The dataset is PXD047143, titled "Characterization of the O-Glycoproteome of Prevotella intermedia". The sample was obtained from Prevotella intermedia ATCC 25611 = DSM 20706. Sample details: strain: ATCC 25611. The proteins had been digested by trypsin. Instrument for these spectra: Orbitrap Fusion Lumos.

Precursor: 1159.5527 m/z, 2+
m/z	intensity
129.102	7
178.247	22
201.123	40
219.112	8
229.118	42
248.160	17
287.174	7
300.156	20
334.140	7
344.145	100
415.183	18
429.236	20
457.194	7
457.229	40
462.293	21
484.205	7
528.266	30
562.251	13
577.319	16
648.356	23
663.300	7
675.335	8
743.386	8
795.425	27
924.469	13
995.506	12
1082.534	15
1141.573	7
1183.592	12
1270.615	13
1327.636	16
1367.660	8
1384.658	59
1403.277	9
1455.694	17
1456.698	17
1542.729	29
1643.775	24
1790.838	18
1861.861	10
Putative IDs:
1) DIDIAFTSAGGSTSAEFADTITK, 0.99
Modifications: none; Precursor error: -2.3 ppm; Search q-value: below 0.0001; Protein: Aspartate-semialdehyde dehydrogenase (asd, A0AAD1BHK0); Residues the ladder does not order: D1-I2, T20-I21, T22-K23
What each peak is: y2 248.160; y4 462.293; y5 577.319; y6 648.356; y7 795.425; y8 924.469; y9 995.506; y10 1082.534; y11 1183.592; y12 1270.615; y13 1327.636; y14 1384.658; y15 1455.694; y16 1542.729; y17 1643.775; y18 1790.838; b2 229.118; b3 344.145; b4 457.229; b5 528.266; b6 675.335; y1-H2O 129.102; a2 201.123; a4 429.236; internal-AF 219.112; internal-DIA 300.156; internal-FAD 334.140; y15 13C 1456.698